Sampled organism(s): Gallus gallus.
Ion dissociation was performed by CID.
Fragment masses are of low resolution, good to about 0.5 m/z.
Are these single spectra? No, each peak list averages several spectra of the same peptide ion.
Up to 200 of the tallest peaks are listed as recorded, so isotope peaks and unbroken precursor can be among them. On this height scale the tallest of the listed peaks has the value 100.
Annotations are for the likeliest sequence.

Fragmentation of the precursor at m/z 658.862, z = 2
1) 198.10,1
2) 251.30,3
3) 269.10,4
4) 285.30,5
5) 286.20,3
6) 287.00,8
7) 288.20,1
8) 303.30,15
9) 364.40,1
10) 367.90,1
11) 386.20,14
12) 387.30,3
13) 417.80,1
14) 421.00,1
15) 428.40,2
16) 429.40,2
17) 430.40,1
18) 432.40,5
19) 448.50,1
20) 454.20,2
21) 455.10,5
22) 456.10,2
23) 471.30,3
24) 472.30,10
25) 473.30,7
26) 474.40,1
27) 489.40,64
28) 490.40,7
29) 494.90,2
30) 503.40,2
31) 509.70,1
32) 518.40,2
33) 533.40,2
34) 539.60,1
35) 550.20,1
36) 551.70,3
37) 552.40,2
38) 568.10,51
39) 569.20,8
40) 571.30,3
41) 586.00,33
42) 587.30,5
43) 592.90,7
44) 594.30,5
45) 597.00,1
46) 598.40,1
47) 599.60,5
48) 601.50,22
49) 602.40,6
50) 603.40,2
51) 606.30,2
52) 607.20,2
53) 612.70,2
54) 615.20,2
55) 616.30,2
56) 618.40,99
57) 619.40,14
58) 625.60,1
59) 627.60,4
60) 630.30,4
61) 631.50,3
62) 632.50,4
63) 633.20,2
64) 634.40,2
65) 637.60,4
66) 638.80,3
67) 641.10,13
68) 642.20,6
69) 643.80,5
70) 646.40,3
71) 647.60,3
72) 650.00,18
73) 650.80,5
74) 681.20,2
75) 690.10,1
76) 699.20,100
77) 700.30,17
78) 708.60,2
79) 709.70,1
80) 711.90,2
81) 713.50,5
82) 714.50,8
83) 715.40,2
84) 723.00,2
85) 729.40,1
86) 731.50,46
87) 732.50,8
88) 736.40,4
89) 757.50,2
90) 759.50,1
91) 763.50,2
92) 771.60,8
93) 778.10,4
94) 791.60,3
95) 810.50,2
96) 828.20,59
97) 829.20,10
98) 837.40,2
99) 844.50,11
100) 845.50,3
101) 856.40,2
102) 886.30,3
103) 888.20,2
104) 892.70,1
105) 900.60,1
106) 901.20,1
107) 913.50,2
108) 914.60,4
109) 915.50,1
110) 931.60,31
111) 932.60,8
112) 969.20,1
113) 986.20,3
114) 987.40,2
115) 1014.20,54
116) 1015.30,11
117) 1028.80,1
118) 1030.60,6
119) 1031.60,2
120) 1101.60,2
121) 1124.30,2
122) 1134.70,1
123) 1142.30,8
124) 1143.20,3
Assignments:
269.10 → b3-H2O
303.30 → y2
386.20 → b4
387.30 → b4 isotope
471.30 → y4-H2O
472.30 → y4-NH3
489.40 → y4
490.40 → y4 isotope
618.40 → y5
619.40 → y5 isotope
650.00 → precursor-H2O 2+
699.20 → b7
700.30 → b7 isotope
731.50 → y6
732.50 → y6 isotope
828.20 → b8
829.20 → b8 isotope
844.50 → y7
845.50 → y7 isotope
913.50 → y8-H2O
931.60 → y8
932.60 → y8 isotope
1030.60 → y9
1031.60 → y9 isotope
Best hit: KASVSLLEADQR
ID confidence: 0.98
Not ruled out: nothing close
Modifications: none
Chemical formula: C55H97N17O20
Calculated mass: 1315.7096 Da
Explained intensity: 55%
Bond coverage: 7 of 11
Protein: Protein AATF (AATF, Q5ZIM6)
Order not fixed by the main ion series: K1-S3, A9-D10, Q11-R12